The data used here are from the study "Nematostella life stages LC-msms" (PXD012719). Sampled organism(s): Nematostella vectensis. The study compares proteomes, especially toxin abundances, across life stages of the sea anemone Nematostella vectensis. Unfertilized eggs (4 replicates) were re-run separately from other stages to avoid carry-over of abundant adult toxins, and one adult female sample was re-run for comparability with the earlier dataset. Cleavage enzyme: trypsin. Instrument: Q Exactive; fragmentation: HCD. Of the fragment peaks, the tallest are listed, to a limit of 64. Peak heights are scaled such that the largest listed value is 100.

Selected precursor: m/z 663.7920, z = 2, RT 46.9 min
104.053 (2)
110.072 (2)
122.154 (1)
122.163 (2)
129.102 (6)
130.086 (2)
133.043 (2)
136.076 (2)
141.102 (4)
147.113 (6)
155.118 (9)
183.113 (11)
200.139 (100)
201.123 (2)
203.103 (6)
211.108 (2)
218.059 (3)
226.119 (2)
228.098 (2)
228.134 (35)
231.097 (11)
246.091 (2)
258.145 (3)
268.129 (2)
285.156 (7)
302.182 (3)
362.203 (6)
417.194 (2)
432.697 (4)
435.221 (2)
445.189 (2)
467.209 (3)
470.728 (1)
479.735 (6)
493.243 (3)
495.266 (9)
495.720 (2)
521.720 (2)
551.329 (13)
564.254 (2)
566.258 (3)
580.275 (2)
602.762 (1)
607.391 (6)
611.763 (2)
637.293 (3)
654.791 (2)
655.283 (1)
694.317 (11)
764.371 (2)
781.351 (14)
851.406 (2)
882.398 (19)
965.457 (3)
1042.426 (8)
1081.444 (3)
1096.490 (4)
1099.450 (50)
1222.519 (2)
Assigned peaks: {"imm. M": 104.053, "y1-H2O": 129.102, "y1-NH3": 130.086, "y1": 147.113, "a2": 203.103, "b2": 231.097, "y4": 435.221, "y5": 564.254, "prec-H2O++": 654.791, "prec-NH3++": 655.283, "y7": 764.371, "y8": 851.406, "y9": 965.457, "y10": 1096.490}
Peptide matches:
  TEMNSVTESNSK [90%]
Mods: none
Elemental formula: C51H87N15O24S
Precursor error: -5.6 ppm
Backbone bonds with an ion: 7 of 11
From protein: protein-serine/threonine phosphatase (NEMVEDRAFT_v1g137089, A7SXS4)
Residues: 10-21
Protein's organism: Nematostella vectensis
Measured neutral mass: 1325.569 Da
Order not fixed by the main ion series: T1-E2, V6-T7, S9-S11